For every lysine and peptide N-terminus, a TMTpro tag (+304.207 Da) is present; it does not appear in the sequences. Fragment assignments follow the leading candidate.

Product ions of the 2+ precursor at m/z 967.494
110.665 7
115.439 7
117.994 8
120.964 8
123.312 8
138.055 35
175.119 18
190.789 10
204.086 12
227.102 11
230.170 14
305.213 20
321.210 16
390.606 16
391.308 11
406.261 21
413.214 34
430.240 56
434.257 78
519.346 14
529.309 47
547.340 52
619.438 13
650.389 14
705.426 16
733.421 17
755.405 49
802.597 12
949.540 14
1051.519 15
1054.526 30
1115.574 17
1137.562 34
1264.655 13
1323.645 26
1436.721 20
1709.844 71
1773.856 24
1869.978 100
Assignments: 434.257 [b1] | 430.240 [y4] | 547.340 [b2] | 755.405 [y7] | 529.309 [y5] | 1137.562 [y11-CH4SO] | 413.214 [y4-NH3] | 1054.526 [y10] | 1323.645 [y12-CH4SO] | 406.261 [a1] | 1436.721 [y13-CH4SO] | 305.213 [tag ion] | 175.119 [y1] | 733.421 [b3] | 1115.574 [b7-CH4SO] | 705.426 [a3] | 1051.519 [b6] | 519.346 [a2] | 227.102 [internal PE]
Best match: EIWM(ox)NGQPEVPGTR (0.99)
PTMs: oxidation on M4; Calculated mass: 1932.9688 Da; Explained intensity: 58%; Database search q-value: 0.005; Organism: Mus musculus

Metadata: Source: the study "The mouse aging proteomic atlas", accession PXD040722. Source species: Mus musculus. Sample conditions: strain: C57BL/6J; genotype: wild type; mixed in run: ages 6, 15, 24 and 30 months. Peptides were produced with trypsin as the protease. Acquired on Orbitrap Fusion Lumos.